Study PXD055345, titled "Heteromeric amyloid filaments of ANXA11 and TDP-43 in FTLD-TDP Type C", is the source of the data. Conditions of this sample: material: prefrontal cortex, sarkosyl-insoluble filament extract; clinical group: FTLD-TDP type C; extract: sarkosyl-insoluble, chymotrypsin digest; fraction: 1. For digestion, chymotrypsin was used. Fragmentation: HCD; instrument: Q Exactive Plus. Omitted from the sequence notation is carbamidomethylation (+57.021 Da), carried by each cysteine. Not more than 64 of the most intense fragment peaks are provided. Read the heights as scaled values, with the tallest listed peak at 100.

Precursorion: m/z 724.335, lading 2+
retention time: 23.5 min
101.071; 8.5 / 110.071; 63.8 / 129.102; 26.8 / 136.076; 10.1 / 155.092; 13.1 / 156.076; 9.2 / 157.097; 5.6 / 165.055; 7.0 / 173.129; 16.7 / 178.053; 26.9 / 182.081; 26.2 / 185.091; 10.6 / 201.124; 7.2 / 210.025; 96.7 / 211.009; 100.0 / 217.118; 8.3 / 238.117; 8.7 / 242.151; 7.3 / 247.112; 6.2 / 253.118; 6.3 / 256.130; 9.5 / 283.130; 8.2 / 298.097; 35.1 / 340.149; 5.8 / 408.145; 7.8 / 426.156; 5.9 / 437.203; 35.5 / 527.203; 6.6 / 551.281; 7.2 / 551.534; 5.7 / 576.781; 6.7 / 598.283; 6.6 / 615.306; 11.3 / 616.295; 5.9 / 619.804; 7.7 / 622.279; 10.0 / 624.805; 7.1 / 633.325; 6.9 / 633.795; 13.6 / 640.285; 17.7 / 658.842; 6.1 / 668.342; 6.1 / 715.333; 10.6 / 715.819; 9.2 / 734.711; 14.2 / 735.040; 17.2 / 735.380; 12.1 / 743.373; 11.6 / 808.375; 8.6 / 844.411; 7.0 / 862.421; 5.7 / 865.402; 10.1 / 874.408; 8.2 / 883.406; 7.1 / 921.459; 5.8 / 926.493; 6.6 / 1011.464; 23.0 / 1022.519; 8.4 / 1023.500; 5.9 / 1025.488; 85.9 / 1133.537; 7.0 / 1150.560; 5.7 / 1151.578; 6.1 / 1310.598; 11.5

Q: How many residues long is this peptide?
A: Residue count: 12.

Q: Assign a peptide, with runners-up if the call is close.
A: HCQTLKDQPSAY - confident, 99%

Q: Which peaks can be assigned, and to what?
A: 101.071 [imm(Q)] | 110.071 [imm(H)] | 136.076 [imm(Y)] | 182.081 [y1] | 238.117 [int PSA-H2O] | 253.118 [y2] | 256.130 [int PSA] | 298.097 [b2] | 340.149 [y3] | 408.145 [b3-H2O] | 426.156 [b3] | 437.203 [y4] | 527.203 [b4] | 598.283 [b10^2+] | 622.279 [b5-H2O] | 633.795 [b11^2+] | 640.285 [b5] | 715.333 [p-H2O^2+] | 715.819 [p-NH3^2+] | 808.375 [y7] | 865.402 [b7-H2O] | 883.406 [b7] | 921.459 [y8] | 1011.464 [b8] | 1022.519 [y9] | 1133.537 [y10-NH3] | 1150.560 [y10] | 1310.598 [y11]

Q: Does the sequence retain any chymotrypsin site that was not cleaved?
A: Missed sites: 1, after L5.

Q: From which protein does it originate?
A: Elongation factor Ts, mitochondrial (TSFM, P43897), residues 148 to 159.

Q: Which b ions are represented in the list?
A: b2, b3, b4, b5, b7, b8, b10 and b11.

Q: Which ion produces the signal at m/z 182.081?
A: m/z 182.081 is identified as y1, representing the last residue (Y), charge 1+.